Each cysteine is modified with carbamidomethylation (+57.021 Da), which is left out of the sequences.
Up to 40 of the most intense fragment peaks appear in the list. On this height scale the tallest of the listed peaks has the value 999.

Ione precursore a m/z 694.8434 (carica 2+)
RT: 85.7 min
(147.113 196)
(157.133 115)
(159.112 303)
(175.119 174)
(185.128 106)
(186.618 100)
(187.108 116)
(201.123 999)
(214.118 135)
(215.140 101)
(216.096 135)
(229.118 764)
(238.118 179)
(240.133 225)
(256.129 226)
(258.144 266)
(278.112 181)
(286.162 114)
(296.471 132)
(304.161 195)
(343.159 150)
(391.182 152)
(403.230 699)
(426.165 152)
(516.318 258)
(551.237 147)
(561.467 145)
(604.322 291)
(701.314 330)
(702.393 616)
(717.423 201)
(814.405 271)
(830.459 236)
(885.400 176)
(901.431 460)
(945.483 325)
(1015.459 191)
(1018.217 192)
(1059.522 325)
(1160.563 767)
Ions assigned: y(1) +R at 175.12; y(2) +E at 304.16; y(3) +V at 403.23; y(4) +I at 516.32; y(5) +W at 702.39; y(6) +Q at 830.46; y(7) +D at 945.48; y(8) +N at 1059.52; y(9) +T at 1160.56; b(2) +VE at 229.12; a(2) at 201.12; int(TN) at 216.10
Assignment: VETNDQWIVER
Estimated confidence: 99%
PTMs: none
Molecular formula: C60H93N17O21
Monoisotopic mass: 1387.6732 Da
Precursor mass error: -0.7 ppm
Species: Bdellovibrio bacteriovorus
Termini: one end was not made by the enzyme

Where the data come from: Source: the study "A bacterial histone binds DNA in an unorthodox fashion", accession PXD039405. Peptides were produced with trypsin as the protease. Fragmented by HCD.